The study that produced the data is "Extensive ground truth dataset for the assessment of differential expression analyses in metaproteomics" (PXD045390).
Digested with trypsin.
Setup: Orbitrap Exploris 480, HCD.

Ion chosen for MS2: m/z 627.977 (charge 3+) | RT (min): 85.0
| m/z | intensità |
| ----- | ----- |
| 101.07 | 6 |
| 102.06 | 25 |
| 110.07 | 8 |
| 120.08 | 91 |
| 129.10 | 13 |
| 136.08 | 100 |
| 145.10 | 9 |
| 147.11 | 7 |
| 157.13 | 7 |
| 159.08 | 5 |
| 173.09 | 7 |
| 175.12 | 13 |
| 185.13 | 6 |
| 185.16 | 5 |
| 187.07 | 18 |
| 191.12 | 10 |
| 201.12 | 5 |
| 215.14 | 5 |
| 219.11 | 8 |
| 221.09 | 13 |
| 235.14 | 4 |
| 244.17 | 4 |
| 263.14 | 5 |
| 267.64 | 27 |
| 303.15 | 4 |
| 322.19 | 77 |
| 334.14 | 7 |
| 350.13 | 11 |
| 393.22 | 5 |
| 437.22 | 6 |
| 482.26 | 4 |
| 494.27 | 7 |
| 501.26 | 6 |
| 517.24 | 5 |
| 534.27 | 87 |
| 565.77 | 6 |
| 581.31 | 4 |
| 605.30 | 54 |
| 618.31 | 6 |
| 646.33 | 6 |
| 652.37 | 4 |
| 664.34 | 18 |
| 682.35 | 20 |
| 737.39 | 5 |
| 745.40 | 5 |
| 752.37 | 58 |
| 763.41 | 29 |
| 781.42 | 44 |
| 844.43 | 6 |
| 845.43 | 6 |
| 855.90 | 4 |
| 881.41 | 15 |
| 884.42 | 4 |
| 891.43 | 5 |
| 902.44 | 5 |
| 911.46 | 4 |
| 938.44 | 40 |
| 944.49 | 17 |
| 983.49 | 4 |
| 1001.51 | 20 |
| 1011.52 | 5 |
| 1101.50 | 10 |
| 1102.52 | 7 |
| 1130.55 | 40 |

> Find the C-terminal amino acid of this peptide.
It is arginine (R).

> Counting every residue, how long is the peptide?
Its length is 17 residues.

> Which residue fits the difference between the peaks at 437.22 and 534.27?
It works out to 97.05, which fits proline (P) (residue mass 97.05).

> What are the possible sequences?
VGVHTSTVYGEFAPDFR (confidence 99%)

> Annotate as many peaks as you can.
102.06 immonium E; 110.07 immonium H; 120.08 immonium F; 129.10 a2+; 136.08 immonium Y; 159.08 internal GE-CO; 175.12 y1+; 187.07 internal GE; 201.12 internal TV; 219.11 y3++; 221.09 internal YG; 235.14 internal VY-CO; 263.14 internal VY; 267.64 y4++; 303.15 y5++; 322.19 y2+; 350.13 internal YGE; 393.22 b4+; 437.22 y3+; 494.27 b5+; 501.26 b10++; 517.24 y4-NH3+; 534.27 y4+; 565.77 b11++; 581.31 b6+; 605.30 y5+; 664.34 b7-H2O+; 682.35 b7+; 752.37 y6+; 763.41 b8-H2O+; 781.42 b8+; 881.41 y7+; 938.44 y8+; 944.49 b9+; 983.49 b10-H2O+; 1001.51 b10+; 1101.50 y9+; 1130.55 b11+